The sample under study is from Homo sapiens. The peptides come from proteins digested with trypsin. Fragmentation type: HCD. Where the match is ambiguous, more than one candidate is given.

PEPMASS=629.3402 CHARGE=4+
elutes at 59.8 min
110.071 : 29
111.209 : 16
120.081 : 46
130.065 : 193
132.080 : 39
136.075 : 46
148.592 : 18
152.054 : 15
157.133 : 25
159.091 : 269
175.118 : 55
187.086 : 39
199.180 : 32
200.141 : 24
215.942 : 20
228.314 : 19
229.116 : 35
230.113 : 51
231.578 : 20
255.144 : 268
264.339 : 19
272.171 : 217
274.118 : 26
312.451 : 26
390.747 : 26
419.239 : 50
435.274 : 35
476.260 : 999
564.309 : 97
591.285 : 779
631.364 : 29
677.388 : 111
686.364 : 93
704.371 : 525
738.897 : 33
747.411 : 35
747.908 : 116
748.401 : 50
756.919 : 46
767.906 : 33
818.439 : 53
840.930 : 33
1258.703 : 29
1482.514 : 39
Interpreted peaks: y4 at 476.260, y5 at 591.285, y6 at 704.371, W immonium at 159.091, y2-NH3 at 255.144, y2 at 272.171, b5 at 564.309, y6-H2O at 686.364, y1 at 175.118, internal TQ at 230.113, y3 at 419.239, b19^3+ at 748.401, Y immonium at 136.075, F immonium at 120.081, b4 at 435.274, internal LD at 229.116, b13-H2O^2+ at 747.411, b14-NH3^2+ at 840.930, H immonium at 110.071, b11^2+ at 631.364, internal SW at 274.118, a2 at 157.133
Leading candidate: LALHELKNLTQYSWLLDGFPR (near certain)
PTMs: none; Chemical formula: C118H180N30O31; Precursor mass error: -4.5 ppm; Explained intensity: 80%; Backbone bonds with an ion: 9 of 20; Source protein: GTP:AMP phosphotransferase AK3, mitochondrial (AK3, Q9UIJ7); Taxon: Homo sapiens; Observed mass: 2513.332 Da